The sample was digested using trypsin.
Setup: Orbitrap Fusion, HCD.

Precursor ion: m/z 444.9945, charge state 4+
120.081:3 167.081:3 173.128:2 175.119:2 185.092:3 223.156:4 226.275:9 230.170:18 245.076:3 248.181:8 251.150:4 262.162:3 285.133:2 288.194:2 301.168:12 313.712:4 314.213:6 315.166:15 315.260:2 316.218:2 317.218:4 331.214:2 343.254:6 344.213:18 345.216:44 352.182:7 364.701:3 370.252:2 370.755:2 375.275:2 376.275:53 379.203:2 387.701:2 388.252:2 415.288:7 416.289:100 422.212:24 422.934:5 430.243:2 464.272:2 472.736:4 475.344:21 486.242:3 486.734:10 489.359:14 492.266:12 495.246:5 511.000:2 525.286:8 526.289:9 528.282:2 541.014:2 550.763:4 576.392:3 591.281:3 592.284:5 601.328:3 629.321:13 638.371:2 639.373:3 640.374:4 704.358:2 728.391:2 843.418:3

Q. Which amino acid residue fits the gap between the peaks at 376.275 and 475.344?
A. The difference is 99.069, which corresponds to valine (V), residue mass 99.068.

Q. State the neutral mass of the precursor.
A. Subtract 1.00728 from the m/z and multiply the result by 4: 1775.949 Da.

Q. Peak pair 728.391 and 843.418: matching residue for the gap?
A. The gap amounts to 115.027; the matching residue is aspartate (D) at residue mass 115.027.

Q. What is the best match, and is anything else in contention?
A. (+229.16)-DFHVDEQTTVK(+229.16)
Certainty: 99%

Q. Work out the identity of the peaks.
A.
F immonium 120.081
cleaved tag 230.170
b3^2 315.166
b4^2 364.701
y1 376.275
b5^2 422.212
a2 464.272
y2 475.344
b6^2 486.734
b2 492.266
y7^2 525.286
b7^2 550.763
y3 576.392
b8-18^2 592.284
a3 601.328
b3 629.321
b4 728.391
b5 843.418